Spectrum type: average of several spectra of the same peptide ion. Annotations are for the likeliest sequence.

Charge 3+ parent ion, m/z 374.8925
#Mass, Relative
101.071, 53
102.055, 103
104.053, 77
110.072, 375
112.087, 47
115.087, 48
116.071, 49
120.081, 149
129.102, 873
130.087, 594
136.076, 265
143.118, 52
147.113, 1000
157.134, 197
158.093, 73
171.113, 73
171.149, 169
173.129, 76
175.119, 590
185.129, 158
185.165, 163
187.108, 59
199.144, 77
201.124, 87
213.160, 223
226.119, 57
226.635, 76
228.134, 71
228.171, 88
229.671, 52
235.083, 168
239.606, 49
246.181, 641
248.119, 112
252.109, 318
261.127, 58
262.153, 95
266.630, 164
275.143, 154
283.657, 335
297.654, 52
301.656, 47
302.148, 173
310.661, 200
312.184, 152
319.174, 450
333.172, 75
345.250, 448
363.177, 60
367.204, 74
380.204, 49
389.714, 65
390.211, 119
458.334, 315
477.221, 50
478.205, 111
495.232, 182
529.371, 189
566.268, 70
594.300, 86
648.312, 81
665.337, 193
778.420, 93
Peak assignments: 110.07 = imm H; 129.10 = y_1-H2O; 130.09 = y_1-NH3; 143.12 = int VA-CO; 147.11 = y_1; 157.13 = int AI-CO; 171.11 = int VA; 171.15 = int VV-CO; 173.13 = y_3^2; 185.13 = int AI; 185.17 = int IV-CO; 199.14 = int VV; 213.16 = int IV; 228.17 = y_2-H2O; 229.67 = y_4^2; 235.08 = b_2-NH3; 239.61 = b_4-NH3^2; 246.18 = y_2; 248.12 = b_4^2; 252.11 = b_2; 297.65 = b_5^2; 333.17 = b_6^2; 345.25 = y_3; 363.18 = b_3-NH3; 380.20 = b_3; 389.71 = b_7^2; 458.33 = y_4; 477.22 = b_4-H2O; 478.21 = b_4-NH3; 495.23 = b_4; 529.37 = y_5; 594.30 = b_5; 648.31 = b_6-NH3; 665.34 = b_6; 778.42 = b_7
Proposed peptide: NHKDVAIVVK, 0.99
Modifications: none | Theoretical neutral mass: 1121.6557 Da | Intensity explained: 66% | Protein's organism: Escherichia coli | Residues the ladder does not order: N1-H2

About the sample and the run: The sample under study is from Escherichia coli. Fragmented using HCD.